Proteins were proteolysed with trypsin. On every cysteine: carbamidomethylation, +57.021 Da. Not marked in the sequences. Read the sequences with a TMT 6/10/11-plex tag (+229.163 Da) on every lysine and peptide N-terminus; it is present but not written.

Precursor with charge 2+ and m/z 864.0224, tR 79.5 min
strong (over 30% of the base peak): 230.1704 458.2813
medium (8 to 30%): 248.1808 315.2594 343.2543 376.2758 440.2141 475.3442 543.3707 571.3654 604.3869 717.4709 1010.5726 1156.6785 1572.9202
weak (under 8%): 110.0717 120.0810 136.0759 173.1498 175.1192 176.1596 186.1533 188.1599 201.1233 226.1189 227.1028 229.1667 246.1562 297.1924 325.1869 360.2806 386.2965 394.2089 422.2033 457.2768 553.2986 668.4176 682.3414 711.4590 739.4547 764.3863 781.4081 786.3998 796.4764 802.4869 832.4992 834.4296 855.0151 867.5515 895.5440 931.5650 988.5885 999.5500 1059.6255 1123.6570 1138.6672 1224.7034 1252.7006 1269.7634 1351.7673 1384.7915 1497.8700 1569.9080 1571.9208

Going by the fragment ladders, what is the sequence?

The precursor sits at m/z 864.0224 with charge 2+, so the neutral mass is 1726.030 Da.

Starting from water plus a proton (19.018), the y series reads from the C-terminus:
y1 376.2758: +357.2580 = K(+229.16)
y2 475.3442: +99.0684 = V
y3 604.3869: +129.0427 = E
y4 717.4709: +113.0840 = L/I
y5 832.4992: +115.0283 = D
y6 931.5650: +99.0658 = V
y7 988.5885: +57.0235 = G
y8 1059.6255: +71.0370 = A
y9 1156.6785: +97.0530 = P
y10 1269.7634: +113.0849 = L/I
y11 1384.7915: +115.0281 = D
From the end of the y ladder to the whole peptide (MH+): 342.25 = L/I with the terminal +229.16

b ions in order from the N-terminus, measured from a proton (1.007):
b1 343.2543: +342.2470 = L/I with the terminal +229.16
b2 458.2813: +115.0270 = D
b3 571.3654: +113.0841 = L/I
b4 668.4176: +97.0522 = P
b5 739.4547: +71.0371 = A
b6 796.4764: +57.0217 = G
b7 895.5440: +99.0676 = V
b8 1010.5726: +115.0286 = D
b9 1123.6570: +113.0844 = L/I
b10 1252.7006: +129.0436 = E
b11 1351.7673: +99.0667 = V
MH+ - H2O - last b ion: 357.26 = K(+229.16)

matched_peptide = LDLPAGVDIEVK; calculated_mass = 1726.028 Da. The steps do not tell L from I, so the letters chosen there are not shown by the ladders.

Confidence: 99%
Peak annotations: 226.1189 is internal PAG, 230.1704 is tag ion, 315.2594 is a1, 325.1869 is internal PAGV, 343.2543 is b1, 376.2758 is y1, 440.2141 is internal PAGVD, 457.2768 is y6-18^2, 458.2813 is b2, 475.3442 is y2, 543.3707 is a3, 553.2986 is internal PAGVDI, 571.3654 is b3, 604.3869 is y3, 668.4176 is b4, 711.4590 is a5, 717.4709 is y4, 739.4547 is b5, 796.4764 is b6, 832.4992 is y5, 855.0151 is precursor-18^2, 867.5515 is a7, 895.5440 is b7, 931.5650 is y6, 988.5885 is y7, 1010.5726 is b8, 1059.6255 is y8, 1123.6570 is b9, 1138.6672 is y9-18, 1156.6785 is y9, 1224.7034 is a10, 1252.7006 is b10, 1269.7634 is y10, 1351.7673 is b11, 1384.7915 is y11